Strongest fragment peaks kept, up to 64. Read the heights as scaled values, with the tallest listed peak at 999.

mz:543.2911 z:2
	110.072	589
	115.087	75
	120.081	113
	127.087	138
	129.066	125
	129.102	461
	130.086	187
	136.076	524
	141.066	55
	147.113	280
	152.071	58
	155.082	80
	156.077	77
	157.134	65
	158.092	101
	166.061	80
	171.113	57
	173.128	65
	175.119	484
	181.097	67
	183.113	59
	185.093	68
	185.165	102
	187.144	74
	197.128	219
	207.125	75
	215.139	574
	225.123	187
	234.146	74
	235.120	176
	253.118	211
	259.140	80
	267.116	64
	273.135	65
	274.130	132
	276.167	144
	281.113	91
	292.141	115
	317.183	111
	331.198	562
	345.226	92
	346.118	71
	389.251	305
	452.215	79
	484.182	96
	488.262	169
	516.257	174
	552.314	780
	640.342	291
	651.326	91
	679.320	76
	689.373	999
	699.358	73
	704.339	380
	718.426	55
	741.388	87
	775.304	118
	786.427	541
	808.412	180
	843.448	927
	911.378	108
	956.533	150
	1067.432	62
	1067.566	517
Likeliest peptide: ELGPHYITR (prob. 99%)
Calculated mass: 1084.5665 Da
Precursor error: +1.0 ppm
Share of listed intensity explained: 55%
Bond coverage: 8 of 8
Neutral mass: 1084.568 Da
Annotation: {"689.373": "y5", "843.448": "y7", "552.314": "y4", "110.072": "imm(H)", "215.139": "a2", "786.427": "y6", "136.076": "imm(Y)", "175.119": "y1", "389.251": "y3", "225.123": "b2-H2O", "235.120": "internal-PH", "516.257": "b5-H2O", "956.533": "y8", "276.167": "y2", "127.087": "internal-GP-CO", "292.141": "internal-GPH", "158.092": "y1-NH3", "259.140": "y2-NH3", "155.082": "internal-GP", "679.320": "b6-H2O", "207.125": "internal-PH-CO", "171.113": "internal-LG"}

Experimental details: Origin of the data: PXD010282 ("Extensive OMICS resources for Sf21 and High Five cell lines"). Organisms in this study: Spodoptera frugiperda and Trichoplusia ni. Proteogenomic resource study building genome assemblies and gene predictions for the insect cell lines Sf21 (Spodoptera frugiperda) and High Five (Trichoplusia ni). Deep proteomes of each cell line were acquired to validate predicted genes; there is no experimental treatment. Recorded for this sample: strain: Sf21; material: cells; extract: tryptic peptides, high pH reversed-phase prefractionated; method: MaxQuant Andromeda peak list, HCD FTMS. Cleaved with trypsin. Fragment m/z values are singly charged equivalents where a charge could be assigned, and as recorded otherwise.